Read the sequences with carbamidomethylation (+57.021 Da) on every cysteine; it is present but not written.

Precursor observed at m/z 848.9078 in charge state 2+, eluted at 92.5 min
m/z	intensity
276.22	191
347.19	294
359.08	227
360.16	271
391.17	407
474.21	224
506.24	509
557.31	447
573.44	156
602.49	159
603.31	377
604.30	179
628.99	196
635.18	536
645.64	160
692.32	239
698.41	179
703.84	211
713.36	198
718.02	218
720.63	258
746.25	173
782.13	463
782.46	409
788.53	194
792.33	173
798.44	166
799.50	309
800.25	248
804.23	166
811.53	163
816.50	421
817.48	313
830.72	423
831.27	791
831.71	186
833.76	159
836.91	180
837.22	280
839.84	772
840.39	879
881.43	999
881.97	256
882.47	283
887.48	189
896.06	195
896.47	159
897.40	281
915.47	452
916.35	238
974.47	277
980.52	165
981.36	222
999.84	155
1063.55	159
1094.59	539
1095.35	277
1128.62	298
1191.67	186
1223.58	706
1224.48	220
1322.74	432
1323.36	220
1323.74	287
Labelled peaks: 391.17: y3 +ESR, 506.24: y4 +D, 635.18: y5 +E, 782.13: y6 +F, 881.43: y7 +V, 980.52: y8 +V, 1094.59: y9 +N, 1223.58: y10 +E, 1322.74: y11 +V, 276.22: b3 +FGA, 474.21: b5 +VV, 603.31: b6 +E, 816.50: b8 +NV, 915.47: b9 +V, 1191.67: b11 +FE, 798.44: b8-H2O, 897.40: b9-H2O, 347.19: a4, 839.84: precursor-H2O++, 604.30: b6 isotope, 916.35: b9 isotope, 1224.48: y10 isotope
Match: FGAVVENVVFEDESR - 99%
Modified residues: none; Calculated mass: 1695.8104 Da; Matched intensity: 44%; Cleavages seen: 10 of 14; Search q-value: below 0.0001; Protein: phosphoenolpyruvate carboxykinase (ATP) (AB1Y20_018832, A0AB34JSS8); Position in protein: 347-361; Species: Prymnesium parvum; Stretches of unproven order: F1-A3, E13-R15

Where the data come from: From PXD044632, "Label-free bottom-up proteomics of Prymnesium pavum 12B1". Source species: Prymnesium parvum. The sample: strain: 12B1; material: lyophilized cell pellet; extract: tryptic peptides (urea/SDS lysate). The proteins had been digested by trypsin. Recorded with CID fragmentation (instrument: Orbitrap Fusion). Expect fragment mass errors of up to 0.5 m/z.